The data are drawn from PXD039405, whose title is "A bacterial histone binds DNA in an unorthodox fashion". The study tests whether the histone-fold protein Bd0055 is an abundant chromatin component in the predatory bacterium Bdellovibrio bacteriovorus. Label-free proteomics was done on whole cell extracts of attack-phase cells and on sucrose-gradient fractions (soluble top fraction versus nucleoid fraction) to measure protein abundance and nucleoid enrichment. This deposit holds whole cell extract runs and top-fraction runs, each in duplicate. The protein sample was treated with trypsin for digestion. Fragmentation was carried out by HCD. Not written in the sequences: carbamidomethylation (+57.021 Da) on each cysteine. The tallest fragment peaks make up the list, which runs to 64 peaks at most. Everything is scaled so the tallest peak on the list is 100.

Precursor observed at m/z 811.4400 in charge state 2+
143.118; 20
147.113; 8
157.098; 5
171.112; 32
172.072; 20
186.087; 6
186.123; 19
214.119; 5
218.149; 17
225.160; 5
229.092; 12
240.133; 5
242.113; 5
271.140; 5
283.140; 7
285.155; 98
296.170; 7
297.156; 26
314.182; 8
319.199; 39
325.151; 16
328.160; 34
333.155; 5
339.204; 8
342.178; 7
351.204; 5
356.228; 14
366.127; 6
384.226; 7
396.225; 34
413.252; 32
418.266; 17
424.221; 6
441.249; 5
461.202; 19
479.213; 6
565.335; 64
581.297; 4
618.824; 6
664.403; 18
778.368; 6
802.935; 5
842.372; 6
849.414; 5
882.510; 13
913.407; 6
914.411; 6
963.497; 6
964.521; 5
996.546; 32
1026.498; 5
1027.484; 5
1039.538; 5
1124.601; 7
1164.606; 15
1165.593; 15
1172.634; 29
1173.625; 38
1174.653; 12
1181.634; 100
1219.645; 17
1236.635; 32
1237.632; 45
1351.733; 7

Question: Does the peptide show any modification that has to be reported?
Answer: Negative.

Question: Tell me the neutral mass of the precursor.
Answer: Evaluating 2 × (m/z − 1.00728) gives 1620.865 Da.

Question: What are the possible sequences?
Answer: VGNGIGQNAFVFVTAK - 0.99

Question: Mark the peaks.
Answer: 147.113 is y1+ | 157.098 is b2+ | 218.149 is y2+ | 229.092 is int(GNG) | 271.140 is b3+ | 285.155 is int(NGI) | 319.199 is y3+ | 328.160 is b4+ | 333.155 is int(NAF) | 342.178 is int(GNGI) | 413.252 is a5+ | 418.266 is y4+ | 424.221 is b5-NH3+ | 441.249 is b5+ | 565.335 is y5+ | 664.403 is y6+ | 802.935 is p-NH3++ | 882.510 is y8+ | 996.546 is y9+ | 1039.538 is b11-H2O+ | 1124.601 is y10+ | 1164.606 is y11-NH3+ | 1181.634 is y11+ | 1351.733 is y13+